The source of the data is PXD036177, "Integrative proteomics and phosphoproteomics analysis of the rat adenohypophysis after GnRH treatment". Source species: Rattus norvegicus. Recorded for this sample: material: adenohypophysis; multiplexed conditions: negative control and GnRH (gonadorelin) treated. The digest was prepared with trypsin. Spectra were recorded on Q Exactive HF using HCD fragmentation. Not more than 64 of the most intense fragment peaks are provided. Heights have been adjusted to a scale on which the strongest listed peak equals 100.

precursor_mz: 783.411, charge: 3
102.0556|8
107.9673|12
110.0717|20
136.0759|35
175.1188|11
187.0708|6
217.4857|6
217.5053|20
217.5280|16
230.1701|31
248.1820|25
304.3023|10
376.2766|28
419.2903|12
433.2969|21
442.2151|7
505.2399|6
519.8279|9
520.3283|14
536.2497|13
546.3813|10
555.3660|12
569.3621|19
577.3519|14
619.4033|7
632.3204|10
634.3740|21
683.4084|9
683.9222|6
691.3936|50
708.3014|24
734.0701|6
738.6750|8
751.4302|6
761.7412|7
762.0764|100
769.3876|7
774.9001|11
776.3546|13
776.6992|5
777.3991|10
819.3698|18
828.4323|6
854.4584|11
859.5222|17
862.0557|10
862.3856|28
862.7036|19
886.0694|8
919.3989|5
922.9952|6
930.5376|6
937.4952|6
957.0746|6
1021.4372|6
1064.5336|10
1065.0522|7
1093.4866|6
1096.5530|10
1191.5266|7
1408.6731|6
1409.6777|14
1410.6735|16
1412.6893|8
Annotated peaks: 102.0556 [imm(E)]; 110.0717 [imm(H)]; 175.1188 [y1]; 230.1701 [cleaved tag]; 419.2903 [b3²⁺]; 519.8279 [b6²⁺]; 536.2497 [y4]; 569.3621 [b7²⁺]; 683.4084 [b9²⁺]; 708.3014 [y6]; 762.0764 [precursor-CH4SO³⁺]; 777.3991 [precursor-H2O³⁺]; 919.3989 [y8-CH4SO]
Match: (+229.16)-K(+229.16)IHGGSVVEM(+15.99)QGDEMTR, 0.90
PTMs: a TMT 6/10/11-plex tag on the N-terminus, a TMT 6/10/11-plex tag on K1 and oxidation on M10 | Intensity explained: 30% | Cleavages seen: 7 of 16 | Species: Rattus norvegicus | Measured neutral mass: 2347.211 Da